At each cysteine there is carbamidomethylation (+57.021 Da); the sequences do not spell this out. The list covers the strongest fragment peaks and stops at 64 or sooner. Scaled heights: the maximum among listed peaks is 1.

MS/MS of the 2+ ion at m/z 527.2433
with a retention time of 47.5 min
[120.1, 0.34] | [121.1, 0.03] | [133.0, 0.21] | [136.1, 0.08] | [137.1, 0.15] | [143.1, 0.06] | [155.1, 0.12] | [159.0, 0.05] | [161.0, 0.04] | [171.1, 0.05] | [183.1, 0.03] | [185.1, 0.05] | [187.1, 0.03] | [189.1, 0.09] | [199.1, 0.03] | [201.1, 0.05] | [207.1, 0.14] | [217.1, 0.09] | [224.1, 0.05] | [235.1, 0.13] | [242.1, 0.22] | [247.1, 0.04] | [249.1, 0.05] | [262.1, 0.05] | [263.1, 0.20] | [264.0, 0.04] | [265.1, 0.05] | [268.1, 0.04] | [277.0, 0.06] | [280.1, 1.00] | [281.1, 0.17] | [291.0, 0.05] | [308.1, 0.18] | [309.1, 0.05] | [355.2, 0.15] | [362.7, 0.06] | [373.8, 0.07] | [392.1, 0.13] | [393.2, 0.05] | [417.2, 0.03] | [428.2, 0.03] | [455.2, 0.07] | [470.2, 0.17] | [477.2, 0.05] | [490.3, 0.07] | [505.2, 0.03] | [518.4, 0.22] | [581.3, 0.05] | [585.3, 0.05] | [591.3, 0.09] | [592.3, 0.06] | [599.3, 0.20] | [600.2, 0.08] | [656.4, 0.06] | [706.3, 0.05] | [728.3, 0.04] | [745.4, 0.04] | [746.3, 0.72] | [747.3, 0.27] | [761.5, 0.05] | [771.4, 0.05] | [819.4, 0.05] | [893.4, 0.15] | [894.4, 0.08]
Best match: CFFEDLSK(+8)
Probability correct: 99%
Chemical formula: C41[13C]6H68N8[15N]2O15S
Calculated mass: 1052.4728 Da
Error: -0.7 ppm
Intensity explained: 62%
Cleavages seen: 7 of 7
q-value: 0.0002
Protein match: Endosomal protein P24B (EMP24, P32803)
Protein positions: 32-39
Residues whose order the peaks leave open: none
Identified fragments:
y(1)+: 155.1
y(2)+: 242.1
y(3)+: 355.2
y(4)+: 470.2
y(5)+: 599.3
y(6)+: 746.3
y(7)+: 893.4
b(2)+: 308.1
b(3)+: 455.2
y(1)-H2O+: 137.1
y(2)-H2O+: 224.1
y(5)-H2O+: 581.3
y(6)-H2O+: 728.3
a(1)+: 133.0
a(2)+: 280.1
prec-H2O++: 518.4
F immonium: 120.1
y(5)+ isotope: 600.2
y(6)+ isotope: 747.3
y(7)+ isotope: 894.4

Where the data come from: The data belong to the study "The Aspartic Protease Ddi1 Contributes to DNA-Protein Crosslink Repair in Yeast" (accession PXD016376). The origin of the sample is Saccharomyces cerevisiae. Sample details: material: chromatin fraction. Cleaved with trypsin. Instrument used: Orbitrap Fusion. Fragmentation used: HCD. Expect fragment mass errors of up to 0.5 m/z.